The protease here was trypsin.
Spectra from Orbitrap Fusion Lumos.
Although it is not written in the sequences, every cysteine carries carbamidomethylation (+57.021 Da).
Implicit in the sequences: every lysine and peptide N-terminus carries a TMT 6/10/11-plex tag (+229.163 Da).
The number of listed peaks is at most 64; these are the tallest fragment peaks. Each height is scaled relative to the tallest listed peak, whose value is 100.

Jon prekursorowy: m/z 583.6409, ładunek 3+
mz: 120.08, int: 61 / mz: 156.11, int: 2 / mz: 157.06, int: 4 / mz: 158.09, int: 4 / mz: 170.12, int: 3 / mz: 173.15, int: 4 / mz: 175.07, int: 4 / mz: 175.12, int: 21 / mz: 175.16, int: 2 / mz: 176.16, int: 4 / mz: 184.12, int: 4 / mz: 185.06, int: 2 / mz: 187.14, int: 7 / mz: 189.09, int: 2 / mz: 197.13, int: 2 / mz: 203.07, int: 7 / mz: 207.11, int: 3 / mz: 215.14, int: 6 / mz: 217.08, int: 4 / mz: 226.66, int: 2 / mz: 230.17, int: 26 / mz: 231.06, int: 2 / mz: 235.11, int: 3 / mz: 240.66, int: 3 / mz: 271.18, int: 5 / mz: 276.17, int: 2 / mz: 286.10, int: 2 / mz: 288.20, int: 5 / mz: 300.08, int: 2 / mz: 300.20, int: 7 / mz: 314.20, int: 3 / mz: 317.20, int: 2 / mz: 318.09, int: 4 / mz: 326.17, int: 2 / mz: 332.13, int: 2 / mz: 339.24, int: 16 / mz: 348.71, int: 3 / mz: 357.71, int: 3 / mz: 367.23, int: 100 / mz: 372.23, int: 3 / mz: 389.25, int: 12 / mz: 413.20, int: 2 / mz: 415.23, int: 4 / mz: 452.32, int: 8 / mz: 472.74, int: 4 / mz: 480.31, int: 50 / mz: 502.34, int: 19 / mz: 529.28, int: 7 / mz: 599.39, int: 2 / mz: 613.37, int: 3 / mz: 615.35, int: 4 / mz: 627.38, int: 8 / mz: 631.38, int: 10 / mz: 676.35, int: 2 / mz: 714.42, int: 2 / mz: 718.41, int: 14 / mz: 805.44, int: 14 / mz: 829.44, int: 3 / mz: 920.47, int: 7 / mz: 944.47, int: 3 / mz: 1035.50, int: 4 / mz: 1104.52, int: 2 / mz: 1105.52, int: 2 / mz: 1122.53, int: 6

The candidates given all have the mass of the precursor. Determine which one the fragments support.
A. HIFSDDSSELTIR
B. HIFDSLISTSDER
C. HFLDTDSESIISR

A; HIFSDDSSELTIR. Matched b and y ions per candidate: 22 for A, 11 for B and 6 for C.

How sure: very high
Labelled peaks: 175.12 = y1 | 288.20 = y2 | 389.25 = y3 | 502.34 = y4 | 631.38 = y5 | 718.41 = y6 | 805.44 = y7 | 920.47 = y8 | 1035.50 = y9 | 1122.53 = y10 | 367.23 = b1 | 184.12 = b1++ | 480.31 = b2 | 240.66 = b2++ | 627.38 = b3 | 314.20 = b3++ | 714.42 = b4 | 357.71 = b4++ | 829.44 = b5 | 415.23 = b5++ | 944.47 = b6 | 472.74 = b6++ | 158.09 = y1-NH3 | 271.18 = y2-NH3 | 372.23 = y3-NH3 | 613.37 = y5-H2O | 1104.52 = y10-H2O | 348.71 = b4-H2O++ | 339.24 = a1 | 452.32 = a2 | 599.39 = a3 | 157.06 = int SS-H2O | 175.07 = int SS | 185.06 = int SD-H2O | 187.14 = int LT-CO | 189.09 = int SE-CO | 197.13 = int LT-H2O | 203.07 = int SD | 207.11 = int FS-CO | 215.14 = int LT | 217.08 = int SE | 231.06 = int DD | 235.11 = int FS | 300.08 = int SDD-H2O | 318.09 = int SDD | 120.08 = imm F | 230.17 = intact tag | 1105.52 = y10-H2O isotope